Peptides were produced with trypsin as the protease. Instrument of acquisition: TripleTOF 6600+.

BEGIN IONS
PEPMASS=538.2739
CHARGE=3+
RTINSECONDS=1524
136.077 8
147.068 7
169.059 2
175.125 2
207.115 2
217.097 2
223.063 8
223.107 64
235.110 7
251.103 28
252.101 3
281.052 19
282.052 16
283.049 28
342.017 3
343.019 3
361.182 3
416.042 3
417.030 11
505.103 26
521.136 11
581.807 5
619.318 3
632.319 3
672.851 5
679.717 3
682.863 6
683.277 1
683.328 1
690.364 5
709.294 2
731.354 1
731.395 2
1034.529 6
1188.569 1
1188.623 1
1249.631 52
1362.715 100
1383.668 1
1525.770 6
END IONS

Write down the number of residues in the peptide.
It has 13 residues.

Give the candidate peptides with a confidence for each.
SYLSQFRQELADR (secure)

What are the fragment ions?
1362.715 [y11], 223.107 [a2], 1249.631 [y10], 251.103 [b2], 136.077 [Imm-Y], 1034.529 [y8], 1525.770 [y12], 581.807 [y9²⁺], 672.851 [y11-H2O²⁺], 361.182 [y3]